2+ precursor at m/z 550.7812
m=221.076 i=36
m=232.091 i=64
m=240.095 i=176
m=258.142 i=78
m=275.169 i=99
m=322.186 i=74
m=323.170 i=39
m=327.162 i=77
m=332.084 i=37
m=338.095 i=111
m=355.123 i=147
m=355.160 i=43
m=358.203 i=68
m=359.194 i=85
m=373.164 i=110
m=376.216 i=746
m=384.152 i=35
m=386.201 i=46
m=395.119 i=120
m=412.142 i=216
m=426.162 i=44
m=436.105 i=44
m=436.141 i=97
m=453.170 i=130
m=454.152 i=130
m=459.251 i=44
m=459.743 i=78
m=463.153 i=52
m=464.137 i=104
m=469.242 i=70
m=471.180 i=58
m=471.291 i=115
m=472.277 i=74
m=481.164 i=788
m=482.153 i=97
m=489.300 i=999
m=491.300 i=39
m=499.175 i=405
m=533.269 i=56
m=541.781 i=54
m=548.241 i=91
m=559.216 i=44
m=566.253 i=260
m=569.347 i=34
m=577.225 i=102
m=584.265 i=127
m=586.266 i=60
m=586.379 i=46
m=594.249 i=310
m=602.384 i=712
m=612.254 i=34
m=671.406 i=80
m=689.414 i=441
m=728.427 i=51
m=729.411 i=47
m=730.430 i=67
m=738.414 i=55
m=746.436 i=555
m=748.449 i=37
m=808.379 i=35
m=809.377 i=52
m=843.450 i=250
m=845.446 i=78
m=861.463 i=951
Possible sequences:
#1 [Gln->pyro-Glu]-QQDGSILTQK, 99%
Molecular formula: C46H77N13O18; Theoretical neutral mass: 1099.5510 Da; Explained intensity: 77%
Peak identities:
275.169 y2
376.216 y3
489.300 y4
602.384 y5
689.414 y6
746.436 y7
861.463 y8
240.095 b2
355.123 b3
412.142 b4
499.175 b5
612.254 b6
258.142 y2-NH3
358.203 y3-H2O
359.194 y3-NH3
471.291 y4-H2O
472.277 y4-NH3
671.406 y6-H2O
728.427 y7-H2O
729.411 y7-NH3
843.450 y8-H2O
338.095 b3-NH3
395.119 b4-NH3
481.164 b5-H2O
482.153 b5-NH3
594.249 b6-H2O
808.379 b8-H2O
471.180 a5
584.265 a6

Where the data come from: organism=Mycobacterium phage Bxb1. Recorded for this sample: material: purified phage particles; extract: SDS lysate, S-trap tryptic digest. Digestion: trypsin. Instrument for these spectra: timsTOF Pro 2.